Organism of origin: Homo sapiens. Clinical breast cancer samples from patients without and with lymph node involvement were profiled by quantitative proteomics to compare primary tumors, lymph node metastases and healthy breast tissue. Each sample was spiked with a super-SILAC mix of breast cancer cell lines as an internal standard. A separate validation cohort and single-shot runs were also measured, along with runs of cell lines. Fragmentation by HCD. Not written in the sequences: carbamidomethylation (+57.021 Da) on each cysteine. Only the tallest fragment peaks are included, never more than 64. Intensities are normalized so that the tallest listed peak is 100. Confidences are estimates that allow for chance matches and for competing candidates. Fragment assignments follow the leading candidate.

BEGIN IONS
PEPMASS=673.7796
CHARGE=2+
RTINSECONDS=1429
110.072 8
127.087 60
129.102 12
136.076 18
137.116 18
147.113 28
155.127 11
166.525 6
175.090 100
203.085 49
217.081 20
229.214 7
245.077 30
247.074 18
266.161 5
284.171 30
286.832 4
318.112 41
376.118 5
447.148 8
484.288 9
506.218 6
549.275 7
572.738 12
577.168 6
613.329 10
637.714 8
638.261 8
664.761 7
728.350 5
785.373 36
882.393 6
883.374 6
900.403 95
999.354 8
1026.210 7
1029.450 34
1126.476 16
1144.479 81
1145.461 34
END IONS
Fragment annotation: y_1 +K 147.11 | y_2 +H 284.17 | y_4 +SI 484.29 | y_5 +E 613.33 | y_6 +D 728.35 | y_7 +G 785.37 | y_8 +D 900.40 | y_9 +E 1029.45 | y_10 +D 1144.48 | y_10(2+) 572.74 | y_11(2+) +M 638.26 | b_2 +AM 203.09 | b_3 +D 318.11 | b_4 +E 447.15 | y_1-H2O 129.10 | y_2-H2O 266.16 | y_8-H2O 882.39 | y_8-NH3 883.37 | y_9-H2O(2+) 506.22 | y_10-H2O 1126.48 | a_2 175.09 | internal ES 217.08 | internal DE 245.08 | internal MD 247.07 | internal MDE 376.12 | immonium H 110.07
Suggested sequence: AMDEDGDESIHK
P(correct): 99%
Share of listed intensity explained: 77% | Backbone bonds with an ion: 10 of 11 | Species: Homo sapiens | Order not shown by the fragments: S9-I10